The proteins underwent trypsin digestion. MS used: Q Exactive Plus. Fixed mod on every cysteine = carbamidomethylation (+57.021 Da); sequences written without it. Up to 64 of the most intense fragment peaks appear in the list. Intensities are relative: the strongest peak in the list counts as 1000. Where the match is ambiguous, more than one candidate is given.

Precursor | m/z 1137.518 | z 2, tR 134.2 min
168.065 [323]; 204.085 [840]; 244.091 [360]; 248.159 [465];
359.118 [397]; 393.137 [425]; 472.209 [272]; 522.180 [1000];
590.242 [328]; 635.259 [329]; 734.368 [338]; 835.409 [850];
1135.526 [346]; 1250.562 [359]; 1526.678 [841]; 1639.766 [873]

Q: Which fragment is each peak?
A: 522.180: b4, 1639.766: y14, 835.409: y8, 1526.678: y13, 248.159: y2, 393.137: b3, 359.118: internal-DNE, 244.091: internal-NE, 1250.562: y11, 1135.526: y10, 734.368: y7, 635.259: b5

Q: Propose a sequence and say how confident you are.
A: YDNEIIEFDWNTGTNVDTK [99%]

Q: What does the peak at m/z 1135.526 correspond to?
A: m/z 1135.526 is due to y10, that is, the last 10 residues (WNTGTNVDTK), charge 1+.

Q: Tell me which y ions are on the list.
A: y2, y7, y8, y10, y11, y13 and y14.

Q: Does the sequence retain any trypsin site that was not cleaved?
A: There are none.